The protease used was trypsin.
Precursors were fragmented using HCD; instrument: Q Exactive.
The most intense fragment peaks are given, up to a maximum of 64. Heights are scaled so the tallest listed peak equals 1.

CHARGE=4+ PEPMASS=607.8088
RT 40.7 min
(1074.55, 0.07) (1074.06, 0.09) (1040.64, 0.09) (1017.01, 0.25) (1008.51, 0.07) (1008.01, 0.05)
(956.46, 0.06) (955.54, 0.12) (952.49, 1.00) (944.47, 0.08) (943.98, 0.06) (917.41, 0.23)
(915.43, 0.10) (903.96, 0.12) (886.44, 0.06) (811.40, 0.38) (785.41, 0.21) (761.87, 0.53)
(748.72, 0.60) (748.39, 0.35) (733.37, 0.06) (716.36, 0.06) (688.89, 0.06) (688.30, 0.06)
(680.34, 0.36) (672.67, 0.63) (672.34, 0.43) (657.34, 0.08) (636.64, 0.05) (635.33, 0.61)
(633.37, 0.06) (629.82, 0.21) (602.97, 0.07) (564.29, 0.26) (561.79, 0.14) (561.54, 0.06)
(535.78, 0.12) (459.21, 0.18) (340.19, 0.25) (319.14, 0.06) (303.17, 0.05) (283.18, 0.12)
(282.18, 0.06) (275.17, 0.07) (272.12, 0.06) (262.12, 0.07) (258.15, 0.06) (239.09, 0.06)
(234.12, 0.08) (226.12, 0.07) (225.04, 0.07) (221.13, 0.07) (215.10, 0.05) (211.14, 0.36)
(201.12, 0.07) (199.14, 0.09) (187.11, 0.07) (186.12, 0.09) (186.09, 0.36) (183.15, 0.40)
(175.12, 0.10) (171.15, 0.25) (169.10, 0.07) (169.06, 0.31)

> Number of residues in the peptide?
It contains 21 residues.

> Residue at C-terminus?
R (arginine).

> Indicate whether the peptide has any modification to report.
Yes, carbamidomethylation on K7.

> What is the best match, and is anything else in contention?
#1 GQPLEPK[+57.0215]VYTMGPPREELSSR: 0.90

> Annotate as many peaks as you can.
169.06 [b2-NH3+], 175.12 [y1+], 183.15 [internal PL-CO], 186.09 [b2+], 201.12 [internal LS], 211.14 [internal PL], 226.12 [internal QP], 283.18 [internal PK[+57.0215]], 340.19 [internal PLE], 459.21 [internal EELS], 535.78 [y9++], 561.54 [y19++++], 561.79 [y19++++ 13C], 564.29 [y10++], 602.97 [y15+++], 629.82 [y11++], 635.33 [y16+++], 680.34 [y12++], 748.39 [y19+++], 748.72 [y19+++ 13C], 761.87 [y13++], 811.40 [y14++], 903.96 [y15++], 943.98 [y16-NH3++], 944.47 [y16-NH3++ 13C], 952.49 [y16++], 1008.01 [y17-H2O++], 1008.51 [y17-NH3++], 1017.01 [y17++]